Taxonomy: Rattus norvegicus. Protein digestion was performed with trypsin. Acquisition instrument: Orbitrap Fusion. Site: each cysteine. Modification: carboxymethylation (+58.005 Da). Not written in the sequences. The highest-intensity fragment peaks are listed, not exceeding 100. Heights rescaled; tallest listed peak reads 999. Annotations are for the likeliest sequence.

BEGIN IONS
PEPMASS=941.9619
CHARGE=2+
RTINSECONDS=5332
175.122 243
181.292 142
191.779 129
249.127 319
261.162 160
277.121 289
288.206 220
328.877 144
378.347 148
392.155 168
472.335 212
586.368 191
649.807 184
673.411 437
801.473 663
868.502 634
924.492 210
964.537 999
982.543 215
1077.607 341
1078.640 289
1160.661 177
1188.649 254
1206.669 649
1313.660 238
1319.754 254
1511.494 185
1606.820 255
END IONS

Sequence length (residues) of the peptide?
Its length is 16 residues.

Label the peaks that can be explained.
964.537 is y(8) | 801.473 is y(7) | 1206.669 is y(10) | 673.411 is y(6) | 1077.607 is y(9) | 249.127 is a(2) | 277.121 is b(2) | 1606.820 is y(14) | 1319.754 is y(11) | 1188.649 is y(10)-H2O | 175.122 is y(1) | 288.206 is y(2) | 472.335 is y(4) | 586.368 is y(5) | 392.155 is b(3)

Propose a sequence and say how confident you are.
{"FEDGDLT[+27.9949]LYQSNAILR": "90%"}

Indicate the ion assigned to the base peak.
That peak, m/z 964.537, is y(8): the last 8 residues (YQSNAILR), charge 1+.

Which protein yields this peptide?
Glutathione S-transferase P (Gstp1, P04906), residues 56 to 71; it is shared, with other genes numbering 2.

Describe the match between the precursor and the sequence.
By calculation the m/z is 941.9627, which means an error of -0.9 ppm.

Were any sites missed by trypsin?
Missed cleavages: none.